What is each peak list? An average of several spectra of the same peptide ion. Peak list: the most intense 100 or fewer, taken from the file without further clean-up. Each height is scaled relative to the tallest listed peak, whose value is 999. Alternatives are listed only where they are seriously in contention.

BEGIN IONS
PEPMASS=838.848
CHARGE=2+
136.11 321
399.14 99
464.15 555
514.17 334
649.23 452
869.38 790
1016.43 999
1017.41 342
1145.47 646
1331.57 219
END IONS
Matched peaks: y4 at 464.15 | y6 +NA at 649.23 | y8 +GY at 869.38 | y9 +F at 1016.43 | y10 +E at 1145.47 | y11 +W at 1331.57 | b4-H2O at 514.17 | Imm-Y at 136.11 | y9 iso1 at 1017.41
Likeliest peptide: ESEWEFGYNAMADK
Probability correct: 90%
Other possibilities: none
Modifications: none

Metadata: Organism: Zea mays. How were the ions fragmented? By HCD. Fragments were measured at unit resolution, so match them within 0.5 m/z.